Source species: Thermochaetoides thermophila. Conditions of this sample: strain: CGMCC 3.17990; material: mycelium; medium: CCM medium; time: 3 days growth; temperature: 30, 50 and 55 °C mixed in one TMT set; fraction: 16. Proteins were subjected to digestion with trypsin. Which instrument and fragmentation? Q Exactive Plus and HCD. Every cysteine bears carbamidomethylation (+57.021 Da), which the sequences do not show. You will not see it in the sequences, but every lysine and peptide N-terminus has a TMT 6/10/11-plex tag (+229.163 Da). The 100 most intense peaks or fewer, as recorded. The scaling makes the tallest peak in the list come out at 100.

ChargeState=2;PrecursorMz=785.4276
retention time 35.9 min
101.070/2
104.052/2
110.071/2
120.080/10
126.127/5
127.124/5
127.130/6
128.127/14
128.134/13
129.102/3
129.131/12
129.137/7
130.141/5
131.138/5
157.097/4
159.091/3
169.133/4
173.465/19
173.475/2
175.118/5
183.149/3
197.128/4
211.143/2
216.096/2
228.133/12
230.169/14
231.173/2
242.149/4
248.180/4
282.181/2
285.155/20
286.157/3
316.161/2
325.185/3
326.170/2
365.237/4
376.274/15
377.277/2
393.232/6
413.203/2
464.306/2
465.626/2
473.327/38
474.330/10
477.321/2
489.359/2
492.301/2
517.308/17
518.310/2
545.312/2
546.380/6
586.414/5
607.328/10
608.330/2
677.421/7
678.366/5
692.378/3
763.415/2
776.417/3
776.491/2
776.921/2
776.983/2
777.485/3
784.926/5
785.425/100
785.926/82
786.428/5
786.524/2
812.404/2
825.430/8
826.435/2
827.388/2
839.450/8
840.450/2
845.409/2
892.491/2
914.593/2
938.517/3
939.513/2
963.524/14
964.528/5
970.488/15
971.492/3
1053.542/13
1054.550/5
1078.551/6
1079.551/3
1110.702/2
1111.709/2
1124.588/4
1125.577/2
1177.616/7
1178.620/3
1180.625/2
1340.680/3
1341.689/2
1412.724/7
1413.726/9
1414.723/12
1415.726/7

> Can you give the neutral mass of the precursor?
Neutral mass: 1568.841 Da; formula: (m/z − 1.00728) × 2.

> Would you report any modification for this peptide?
No, none.

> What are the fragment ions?
175.118 y_1 +R, 517.308 y_5, 892.491 y_8 +FLD, 963.524 y_9 +A, 1078.551 y_10 +D, 1177.616 y_11 +V, 393.232 b_1 +Y, 492.301 b_2 +V, 607.328 b_3 +D, 678.366 b_4 +A, 825.430 b_5 +F, 938.517 b_6 +L, 1053.542 b_7 +D, 1124.588 b_8 +A, 316.161 y_3-NH3, 365.237 a_1, 464.306 a_2, 776.417 precursor-H2O^2, 785.425 precursor^2, 120.080 imm(F), 230.169 intact tag, 126.127 tag reporter, 127.124 tag reporter, 127.130 tag reporter, 128.127 tag reporter, 128.134 tag reporter, 129.131 tag reporter, 129.137 tag reporter, 130.141 tag reporter, 131.138 tag reporter, 231.173 intact tag iso1, 518.310 y_5 iso1, 608.330 b_3 iso1, 776.921 precursor-H2O^2 iso1, 785.926 precursor^2 iso1, 786.428 precursor^2 iso2, 826.435 b_5 iso1, 939.513 b_6 iso1, 964.528 y_9 iso1, 1054.550 b_7 iso1, 1079.551 y_10 iso1, 1178.620 y_11 iso1

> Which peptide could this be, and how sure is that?
YVDAFLDALTGR - 0.99